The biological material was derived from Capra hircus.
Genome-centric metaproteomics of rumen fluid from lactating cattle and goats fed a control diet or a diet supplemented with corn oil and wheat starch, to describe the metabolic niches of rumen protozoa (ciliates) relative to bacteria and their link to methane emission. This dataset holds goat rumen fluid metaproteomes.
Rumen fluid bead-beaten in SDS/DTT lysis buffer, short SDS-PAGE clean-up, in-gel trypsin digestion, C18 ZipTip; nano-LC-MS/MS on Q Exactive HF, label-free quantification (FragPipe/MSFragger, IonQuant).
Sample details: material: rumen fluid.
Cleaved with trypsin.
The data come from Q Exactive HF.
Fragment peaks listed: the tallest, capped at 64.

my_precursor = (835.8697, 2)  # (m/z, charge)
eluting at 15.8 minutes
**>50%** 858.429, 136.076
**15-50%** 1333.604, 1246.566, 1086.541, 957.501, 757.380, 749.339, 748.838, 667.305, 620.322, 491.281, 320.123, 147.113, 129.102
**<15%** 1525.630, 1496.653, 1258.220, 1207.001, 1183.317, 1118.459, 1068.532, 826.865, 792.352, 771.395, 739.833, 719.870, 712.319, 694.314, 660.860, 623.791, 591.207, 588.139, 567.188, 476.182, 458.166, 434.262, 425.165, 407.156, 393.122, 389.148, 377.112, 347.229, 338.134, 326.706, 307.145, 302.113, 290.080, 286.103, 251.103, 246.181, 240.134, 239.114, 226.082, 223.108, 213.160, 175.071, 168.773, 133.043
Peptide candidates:
  SSYSC(+57.02)EVTHEGSTVK: high
PTMs: carbamidomethylation on C5
Mass error: -0.3 ppm
Cleavages seen: 14 of 14
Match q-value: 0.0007
Precursor neutral mass: 1669.725 Da
Order not fixed by the main ion series: none
Explained peaks: {"136.076": "Imm-Y", "858.429": "y8", "1333.604": "y12", "757.380": "y7", "320.123": "b3-18", "957.501": "y9", "129.102": "y1-18", "147.113": "y1", "1086.541": "y10", "1246.566": "y11", "491.281": "y5", "749.339": "y13^2 iso1", "620.322": "y6", "748.838": "y13^2", "667.305": "y12^2", "223.108": "internal-SY-28", "623.791": "y11^2", "338.134": "b3", "251.103": "internal-SY", "175.071": "b2", "246.181": "y2", "377.112": "internal-SC(+57.02)E", "407.156": "b4-18", "425.165": "b4", "290.080": "internal-C(+57.02)E", "1068.532": "y10-18", "826.865": "p-18^2", "347.229": "y3", "792.352": "y14^2", "739.833": "y13-18^2", "434.262": "y4", "133.043": "Imm-C(cam)", "567.188": "b5-18", "389.148": "internal-C(+57.02)EV", "476.182": "internal-SC(+57.02)EV", "239.114": "internal-TH"}